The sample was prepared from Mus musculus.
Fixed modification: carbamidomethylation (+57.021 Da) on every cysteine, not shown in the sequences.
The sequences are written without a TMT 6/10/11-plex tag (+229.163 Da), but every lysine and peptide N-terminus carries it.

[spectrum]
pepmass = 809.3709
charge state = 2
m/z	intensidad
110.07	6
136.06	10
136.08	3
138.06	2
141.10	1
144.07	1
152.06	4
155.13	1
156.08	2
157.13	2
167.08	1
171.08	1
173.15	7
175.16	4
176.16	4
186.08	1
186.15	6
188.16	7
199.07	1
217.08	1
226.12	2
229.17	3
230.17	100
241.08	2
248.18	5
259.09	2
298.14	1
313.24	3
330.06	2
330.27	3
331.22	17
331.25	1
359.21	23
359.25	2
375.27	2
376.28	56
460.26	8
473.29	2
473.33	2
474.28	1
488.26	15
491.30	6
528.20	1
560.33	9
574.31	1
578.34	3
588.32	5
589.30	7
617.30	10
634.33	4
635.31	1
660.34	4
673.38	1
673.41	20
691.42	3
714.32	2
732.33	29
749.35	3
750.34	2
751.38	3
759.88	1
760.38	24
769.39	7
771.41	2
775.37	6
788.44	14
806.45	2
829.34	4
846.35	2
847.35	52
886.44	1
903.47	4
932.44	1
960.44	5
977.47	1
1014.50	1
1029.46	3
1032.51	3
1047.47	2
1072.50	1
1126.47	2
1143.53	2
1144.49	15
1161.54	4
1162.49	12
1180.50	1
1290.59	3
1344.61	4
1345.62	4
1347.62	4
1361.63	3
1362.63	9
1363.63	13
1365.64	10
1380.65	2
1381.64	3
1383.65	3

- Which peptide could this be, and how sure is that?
  EEEDDIS(ph)DK (confidence 99%)

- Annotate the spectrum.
  230.17 [whole tag], 241.08 [internal-EE-H2O], 259.09 [internal-EE], 331.22 [a1], 359.21 [b1], 359.25 [y1-NH3], 376.28 [y1], 460.26 [a2], 473.29 [y2-H2O], 474.28 [y2-NH3], 488.26 [b2], 491.30 [y2], 560.33 [y3-H3PO4], 589.30 [a3], 617.30 [b3], 673.41 [y4-H3PO4], 714.32 [b4-H2O], 732.33 [b4], 760.38 [parent-H3PO4++], 788.44 [y5-H3PO4], 829.34 [b5-H2O], 847.35 [b5], 903.47 [y6-H3PO4], 932.44 [a6], 960.44 [b6], 1029.46 [b7-H3PO4], 1032.51 [y7-H3PO4], 1144.49 [b8-H3PO4], 1161.54 [y8-H3PO4]

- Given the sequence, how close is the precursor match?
  The calculated m/z equals 809.3685; accordingly, the error equals +3.0 ppm.

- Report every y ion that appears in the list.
  y1 and y2.

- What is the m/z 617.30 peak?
  m/z 617.30 corresponds to b3, i.e. the first 3 residues (EEE), charge 1+.

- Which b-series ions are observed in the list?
  b1, b2, b3, b4, b5 and b6.